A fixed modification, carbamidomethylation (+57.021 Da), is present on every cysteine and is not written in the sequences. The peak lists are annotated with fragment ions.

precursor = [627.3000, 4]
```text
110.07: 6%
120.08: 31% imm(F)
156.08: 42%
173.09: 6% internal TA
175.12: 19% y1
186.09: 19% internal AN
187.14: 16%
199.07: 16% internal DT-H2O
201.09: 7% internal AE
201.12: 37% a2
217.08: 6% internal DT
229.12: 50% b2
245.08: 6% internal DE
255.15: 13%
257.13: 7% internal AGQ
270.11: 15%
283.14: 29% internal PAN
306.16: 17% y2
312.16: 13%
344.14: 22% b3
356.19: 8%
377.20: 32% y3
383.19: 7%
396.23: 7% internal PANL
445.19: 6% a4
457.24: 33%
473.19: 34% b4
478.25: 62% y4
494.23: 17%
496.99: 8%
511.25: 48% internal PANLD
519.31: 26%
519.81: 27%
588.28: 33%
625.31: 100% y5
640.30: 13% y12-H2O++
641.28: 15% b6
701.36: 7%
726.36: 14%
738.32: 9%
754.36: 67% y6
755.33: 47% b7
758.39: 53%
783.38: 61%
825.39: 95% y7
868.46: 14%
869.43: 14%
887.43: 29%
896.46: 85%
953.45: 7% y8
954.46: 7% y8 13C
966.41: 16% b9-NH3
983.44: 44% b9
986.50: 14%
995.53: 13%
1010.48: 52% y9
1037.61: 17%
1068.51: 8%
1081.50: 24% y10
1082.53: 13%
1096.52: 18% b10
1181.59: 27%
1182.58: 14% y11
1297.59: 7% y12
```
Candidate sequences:
1) IDDEPANLDILDTAGQAEFTAMR | 99%
Modifications: none
Molecular formula: C106H168N28O40S
Precursor error: +0.6 ppm
Explained intensity: 61%
Bonds covered: 19 of 22
Stretches of unproven order: I1-D2, P5-A6, L8-D9

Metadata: The sample material stems from Homo sapiens. Proteins were proteolysed with trypsin. Fragmentation: HCD.